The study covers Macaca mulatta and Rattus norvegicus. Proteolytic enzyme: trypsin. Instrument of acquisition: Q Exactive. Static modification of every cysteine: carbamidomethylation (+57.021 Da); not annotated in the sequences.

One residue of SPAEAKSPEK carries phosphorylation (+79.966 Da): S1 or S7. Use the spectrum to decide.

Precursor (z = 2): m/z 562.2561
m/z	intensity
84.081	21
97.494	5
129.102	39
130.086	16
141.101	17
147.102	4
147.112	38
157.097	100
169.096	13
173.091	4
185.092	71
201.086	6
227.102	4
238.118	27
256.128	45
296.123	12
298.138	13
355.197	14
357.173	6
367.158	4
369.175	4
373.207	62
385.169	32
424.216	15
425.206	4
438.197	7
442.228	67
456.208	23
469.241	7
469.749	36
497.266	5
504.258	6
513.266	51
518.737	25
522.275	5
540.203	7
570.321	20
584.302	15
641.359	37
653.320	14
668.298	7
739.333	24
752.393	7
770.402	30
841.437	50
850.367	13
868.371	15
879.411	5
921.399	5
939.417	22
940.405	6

For b2 at 185.092, b3 at 256.128 and b4 at 385.169, S7 gives a match and placement on S1 gives none. Modification site S7, peptide SPAEAKS(+79.97)PEK.

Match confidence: very high
Fragment matches: 147.112 y1 | 373.207 y3 | 540.203 y4 | 668.298 y5 | 739.333 y6 | 868.371 y7 | 939.417 y8 | 518.737 y9 2+ | 185.092 b2 | 256.128 b3 | 385.169 b4 | 456.208 b5 | 584.302 b6 | 129.102 y1-H2O | 130.086 y1-NH3 | 355.197 y3-H2O | 442.228 y4-H3PO4 | 570.321 y5-H3PO4 | 641.359 y6-H3PO4 | 770.402 y7-H3PO4 | 850.367 y7-H2O | 841.437 y8-H3PO4 | 921.399 y8-H2O | 469.749 y9-H3PO4 2+ | 238.118 b3-H2O | 367.158 b4-H2O | 438.197 b5-H2O | 653.320 b7-H3PO4 | 879.411 b9-H3PO4 | 157.097 a2 | 357.173 a4 | 513.266 precursor-H3PO4 2+ | 141.101 int. PA-CO | 169.096 int. PA | 173.091 int. AE-CO | 201.086 int. AE | 227.102 int. PE | 298.138 int. PAE | 369.175 int. PAEA | 84.081 imm. K-NH3